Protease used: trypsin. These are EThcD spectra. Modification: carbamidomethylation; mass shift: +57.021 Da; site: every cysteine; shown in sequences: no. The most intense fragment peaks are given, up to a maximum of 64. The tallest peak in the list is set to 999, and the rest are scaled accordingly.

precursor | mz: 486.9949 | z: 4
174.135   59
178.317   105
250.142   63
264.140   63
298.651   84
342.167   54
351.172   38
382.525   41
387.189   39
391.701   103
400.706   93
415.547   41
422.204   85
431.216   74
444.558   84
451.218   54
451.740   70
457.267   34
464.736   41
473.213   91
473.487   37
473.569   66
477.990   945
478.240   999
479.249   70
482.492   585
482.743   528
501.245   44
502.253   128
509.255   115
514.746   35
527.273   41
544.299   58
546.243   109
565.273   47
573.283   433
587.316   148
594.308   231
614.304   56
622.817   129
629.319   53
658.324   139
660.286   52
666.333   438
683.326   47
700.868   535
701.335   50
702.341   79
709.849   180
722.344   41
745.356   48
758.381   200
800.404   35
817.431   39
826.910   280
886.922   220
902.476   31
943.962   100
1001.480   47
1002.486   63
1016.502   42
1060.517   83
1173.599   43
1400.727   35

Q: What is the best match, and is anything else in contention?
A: RWPSSSVQDLLNDHKY
Conf.: 99%

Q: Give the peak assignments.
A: {"902.476": "y7", "451.740": "y7^2+", "509.255": "y8^2+", "573.283": "y9^2+", "382.525": "y9^3+", "622.817": "y10^2+", "415.547": "y10^3+", "666.333": "y11^2+", "444.558": "y11^3+", "709.849": "y12^2+", "473.569": "y12^3+", "431.216": "z3", "546.243": "z4", "660.286": "z5", "387.189": "z6^2+", "1001.480": "z8", "501.245": "z8^2+", "565.273": "z9^2+", "658.324": "z11^2+", "745.356": "z13^2+", "886.922": "z15^2+", "527.273": "b4", "264.140": "b4^2+", "614.304": "b5", "701.335": "b6", "351.172": "b6^2+", "800.404": "b7", "400.706": "b7^2+", "464.736": "b8^2+", "174.135": "c1", "457.267": "c3", "544.299": "c4", "817.431": "c7", "1060.517": "c9", "1173.599": "c10", "1400.727": "c12", "700.868": "c12^2+", "758.381": "c13^2+", "826.910": "c14^2+", "594.308": "c15^3+", "1002.486": "z8+H", "298.651": "b5-H2O^2+", "683.326": "b6-H2O", "342.167": "b6-H2O^2+", "391.701": "b7-H2O^2+", "482.492": "prec-H2O^4+", "482.743": "prec-NH3^4+"}

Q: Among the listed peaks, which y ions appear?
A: y7, y8, y9, y10, y11 and y12.

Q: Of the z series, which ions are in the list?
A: z3, z4, z5, z6, z8, z9, z11, z13 and z15.